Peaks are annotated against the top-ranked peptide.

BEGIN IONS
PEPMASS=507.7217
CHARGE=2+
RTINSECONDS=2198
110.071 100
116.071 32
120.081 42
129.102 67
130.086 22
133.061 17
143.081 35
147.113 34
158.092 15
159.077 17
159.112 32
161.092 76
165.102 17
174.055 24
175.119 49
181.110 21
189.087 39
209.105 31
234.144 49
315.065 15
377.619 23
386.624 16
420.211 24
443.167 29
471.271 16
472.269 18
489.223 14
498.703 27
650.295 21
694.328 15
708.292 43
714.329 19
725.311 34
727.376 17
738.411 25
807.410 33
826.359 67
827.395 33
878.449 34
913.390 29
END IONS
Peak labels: 147.113 [y1 +K], 234.144 [y2 +S], 420.211 [y4 +GE], 725.311 [y6 +W[Dioxidation]S], 826.359 [y7 +T], 913.390 [y8 +S], 189.087 [b2 +TS], 129.102 [y1-18], 130.086 [y1-17], 161.092 [a2]
First choice: TSTW[Dioxidation]SGESK
P(correct): 90%
PTMs: dioxidation on W4 | Calculated mass: 1013.4302 Da | Error: -1.3 ppm | Source protein: Nucleolin (Ncl, P09405) | Position in protein: 479-487 | Organism: Mus musculus | Residues the ladder does not order: W4-S5, G6-E7

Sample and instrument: Organism of origin: Mus musculus. Enzyme used for proteolysis: trypsin. Instrument: Orbitrap Exploris 480 (fragmentation by HCD).